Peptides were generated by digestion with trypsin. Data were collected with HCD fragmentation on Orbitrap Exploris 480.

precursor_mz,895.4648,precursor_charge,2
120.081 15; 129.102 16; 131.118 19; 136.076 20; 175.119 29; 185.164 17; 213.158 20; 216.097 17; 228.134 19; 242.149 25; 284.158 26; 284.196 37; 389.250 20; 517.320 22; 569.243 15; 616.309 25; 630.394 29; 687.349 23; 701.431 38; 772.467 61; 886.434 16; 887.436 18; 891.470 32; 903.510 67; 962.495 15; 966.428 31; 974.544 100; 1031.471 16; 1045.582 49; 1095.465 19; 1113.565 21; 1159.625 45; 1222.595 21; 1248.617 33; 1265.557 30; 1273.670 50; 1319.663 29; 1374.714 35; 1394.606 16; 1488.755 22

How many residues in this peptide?
The peptide has 17 residues.

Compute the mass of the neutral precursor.
1788.915 Da [(m/z − 1.00728) × 2].

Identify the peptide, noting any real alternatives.
TSINTNNAAMAALQTLR - 99%

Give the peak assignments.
[(974.544, "y9"), (903.510, "y8"), (772.467, "y7"), (1273.670, "y12"), (1045.582, "y10"), (1159.625, "y11"), (701.431, "y6"), (1374.714, "y13"), (630.394, "y5"), (175.119, "y1"), (284.158, "b3-H2O"), (242.149, "internal LQ"), (1488.755, "y14"), (389.250, "y3"), (228.134, "internal IN"), (216.097, "internal NT")]

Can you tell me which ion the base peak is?
m/z 974.544 is y9: the last 9 residues (AMAALQTLR), charge 1+.

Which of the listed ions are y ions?
y1, y3, y5, y6, y7, y8, y9, y10, y11, y12, y13 and y14.